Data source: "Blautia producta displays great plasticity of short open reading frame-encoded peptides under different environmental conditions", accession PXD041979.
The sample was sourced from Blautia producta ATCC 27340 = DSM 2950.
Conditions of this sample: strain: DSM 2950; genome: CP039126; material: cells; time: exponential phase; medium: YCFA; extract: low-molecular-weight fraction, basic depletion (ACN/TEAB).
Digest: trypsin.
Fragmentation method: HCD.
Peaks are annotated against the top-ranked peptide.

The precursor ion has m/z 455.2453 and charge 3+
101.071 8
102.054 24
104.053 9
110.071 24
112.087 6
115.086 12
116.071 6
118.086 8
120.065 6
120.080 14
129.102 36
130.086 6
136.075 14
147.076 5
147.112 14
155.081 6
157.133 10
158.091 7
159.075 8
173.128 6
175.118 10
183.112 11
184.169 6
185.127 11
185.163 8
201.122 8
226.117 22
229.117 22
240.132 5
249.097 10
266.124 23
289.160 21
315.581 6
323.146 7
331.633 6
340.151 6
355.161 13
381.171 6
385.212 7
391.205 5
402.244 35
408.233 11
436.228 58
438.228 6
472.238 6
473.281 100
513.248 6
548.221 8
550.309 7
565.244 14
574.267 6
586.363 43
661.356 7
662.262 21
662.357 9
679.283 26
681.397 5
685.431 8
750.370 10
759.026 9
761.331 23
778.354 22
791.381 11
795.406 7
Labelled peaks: a1 (101.071), Imm-H (110.071), Imm-R-NH3 (112.087), int LA-CO (157.133), y1-NH3 (158.091), y1 (175.118), int LA (185.127), b2-NH3 (249.097), b2 (266.124), y3 (289.160), b6-NH3^2 (331.633), b7-NH3^2 (381.171), y4 (402.244), y5 (473.281), b5-NH3 (548.221), b5 (565.244), y6 (586.363), b6-NH3 (662.262), b6 (679.283), y7 (685.431), b7-NH3 (761.331), b7 (778.354)
Candidate: QHNNANVLALGGR (near certain, 99%)
Mods: none
Matched intensity: 49%
Bonds covered: 8 of 12
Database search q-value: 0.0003
Source protein: Ribose 5-phosphate isomerase B (rpiB, A0ABX6JCZ3)
Precursor neutral mass: 1362.714 Da
Stretches of unproven order: Q1-H2, N3-A5